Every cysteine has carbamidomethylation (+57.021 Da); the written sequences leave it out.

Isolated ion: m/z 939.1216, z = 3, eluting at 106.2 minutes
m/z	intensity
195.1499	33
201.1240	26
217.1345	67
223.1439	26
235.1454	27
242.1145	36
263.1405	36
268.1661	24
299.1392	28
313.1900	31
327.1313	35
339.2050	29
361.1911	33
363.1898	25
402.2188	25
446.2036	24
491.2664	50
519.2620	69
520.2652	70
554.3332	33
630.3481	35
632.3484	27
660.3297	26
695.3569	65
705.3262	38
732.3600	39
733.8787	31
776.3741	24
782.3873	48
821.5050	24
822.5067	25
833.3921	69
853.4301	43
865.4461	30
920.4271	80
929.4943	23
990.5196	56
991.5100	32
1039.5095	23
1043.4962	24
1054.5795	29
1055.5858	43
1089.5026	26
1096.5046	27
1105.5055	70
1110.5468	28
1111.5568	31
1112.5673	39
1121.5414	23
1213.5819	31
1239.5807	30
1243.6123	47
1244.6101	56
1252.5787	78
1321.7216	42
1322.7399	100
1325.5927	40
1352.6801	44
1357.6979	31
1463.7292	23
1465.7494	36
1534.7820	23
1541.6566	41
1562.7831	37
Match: GNPVAGIVVEPIQSEGGDNEASPEFFR (0.60)
Precursor neutral mass: 2814.343 Da
Annotated peaks: 695.3569 (y_5+), 782.3873 (y_6+), 853.4301 (y_7+), 1096.5046 (y_9+), 1325.5927 (y_12+), 1541.6566 (y_14+)

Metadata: Taxonomy: Bombyx mori. The sample: material: whole animal; time: pupa, day 3 post-pupation; stage: pupa. Peptides were generated by digestion with trypsin. MS/MS on Orbitrap Exploris 480, fragmentation by HCD.